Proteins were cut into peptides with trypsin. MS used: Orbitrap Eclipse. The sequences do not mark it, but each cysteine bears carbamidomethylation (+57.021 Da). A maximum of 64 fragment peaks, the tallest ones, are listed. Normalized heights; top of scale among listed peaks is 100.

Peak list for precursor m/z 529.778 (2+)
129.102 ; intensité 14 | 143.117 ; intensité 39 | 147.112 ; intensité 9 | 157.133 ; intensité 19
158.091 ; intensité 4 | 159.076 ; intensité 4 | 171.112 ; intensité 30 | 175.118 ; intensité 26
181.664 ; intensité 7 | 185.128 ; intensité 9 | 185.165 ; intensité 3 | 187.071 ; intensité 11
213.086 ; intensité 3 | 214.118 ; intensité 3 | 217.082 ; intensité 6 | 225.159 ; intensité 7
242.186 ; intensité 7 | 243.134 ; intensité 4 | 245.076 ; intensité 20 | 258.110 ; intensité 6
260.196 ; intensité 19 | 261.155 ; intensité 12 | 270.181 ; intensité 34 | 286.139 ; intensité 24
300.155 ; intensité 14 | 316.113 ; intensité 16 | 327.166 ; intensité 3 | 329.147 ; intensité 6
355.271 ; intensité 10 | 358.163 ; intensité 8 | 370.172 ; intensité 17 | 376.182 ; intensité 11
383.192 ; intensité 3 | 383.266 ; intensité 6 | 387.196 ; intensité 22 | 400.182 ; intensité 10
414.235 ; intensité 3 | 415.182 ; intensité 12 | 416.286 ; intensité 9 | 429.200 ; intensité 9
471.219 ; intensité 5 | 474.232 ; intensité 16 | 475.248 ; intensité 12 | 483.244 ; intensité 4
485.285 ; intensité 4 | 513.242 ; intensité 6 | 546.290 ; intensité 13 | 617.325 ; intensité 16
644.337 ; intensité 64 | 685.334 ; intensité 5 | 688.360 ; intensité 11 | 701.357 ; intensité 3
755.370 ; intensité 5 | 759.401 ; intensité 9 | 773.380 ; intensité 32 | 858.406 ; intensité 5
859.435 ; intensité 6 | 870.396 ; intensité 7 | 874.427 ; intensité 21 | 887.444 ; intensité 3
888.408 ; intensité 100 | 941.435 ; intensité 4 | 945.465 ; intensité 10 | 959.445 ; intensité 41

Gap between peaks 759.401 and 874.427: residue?
The separation is 115.026, consistent with aspartate (D) at residue mass 115.027.

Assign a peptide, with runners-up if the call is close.
LADAAAAVDNK
Confidence: 0.99
Not ruled out: none close

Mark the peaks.
147.11 -> y1, 261.16 -> y2, 376.18 -> y3, 475.25 -> y4, 546.29 -> y5, 617.33 -> y6, 688.36 -> y7, 759.40 -> y8, 874.43 -> y9, 945.47 -> y10, 185.13 -> b2, 300.16 -> b3, 129.10 -> y1-18, 429.20 -> y9-17^2, 157.13 -> a2

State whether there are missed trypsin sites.
No missed cleavages.

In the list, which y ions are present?
y1, y2, y3, y4, y5, y6, y7, y8, y9 and y10.

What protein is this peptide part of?
Conserved protein (Rv3747, O69714), residues 8 to 18.